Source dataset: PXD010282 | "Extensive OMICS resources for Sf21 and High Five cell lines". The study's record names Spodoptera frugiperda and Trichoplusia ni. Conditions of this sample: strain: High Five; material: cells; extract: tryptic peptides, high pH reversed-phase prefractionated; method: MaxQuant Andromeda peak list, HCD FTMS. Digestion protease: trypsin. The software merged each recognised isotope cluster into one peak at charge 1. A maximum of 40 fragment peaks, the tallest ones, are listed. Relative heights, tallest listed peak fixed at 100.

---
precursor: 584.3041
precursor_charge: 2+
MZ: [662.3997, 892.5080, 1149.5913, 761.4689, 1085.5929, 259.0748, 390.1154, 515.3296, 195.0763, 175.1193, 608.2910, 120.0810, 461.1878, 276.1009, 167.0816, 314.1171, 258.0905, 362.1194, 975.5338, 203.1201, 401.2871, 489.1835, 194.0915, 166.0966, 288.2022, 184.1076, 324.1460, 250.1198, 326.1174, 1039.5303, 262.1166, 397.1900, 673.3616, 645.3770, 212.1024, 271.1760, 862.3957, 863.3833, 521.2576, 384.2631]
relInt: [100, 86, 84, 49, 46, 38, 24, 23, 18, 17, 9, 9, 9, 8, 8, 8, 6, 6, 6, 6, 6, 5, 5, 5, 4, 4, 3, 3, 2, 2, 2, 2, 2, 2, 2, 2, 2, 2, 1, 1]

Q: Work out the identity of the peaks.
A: y1 +R (175.1193), y2 +I (288.2022), y3 +L (401.2871), y4 +N (515.3296), y5 +F (662.3997), y6 +V (761.4689), y7 +M (892.5080), y8 +M[Oxidation] (1039.5303), b2 +QM[Oxidation] (276.1009), y2-NH3 (271.1760), y3-NH3 (384.2631), y5-NH3 (645.3770), b2-CH4SO (212.1024), b2-H2O (258.0905), b2-NH3 (259.0748), b3-NH3 (390.1154), b4-NH3 (489.1835), b7-H2O (862.3957), b7-NH3 (863.3833), FN internal (262.1166), imm F (120.0810)

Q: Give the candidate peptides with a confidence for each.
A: {"QM[Oxidation]MVFNLIR": "99%"}

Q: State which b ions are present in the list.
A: b2.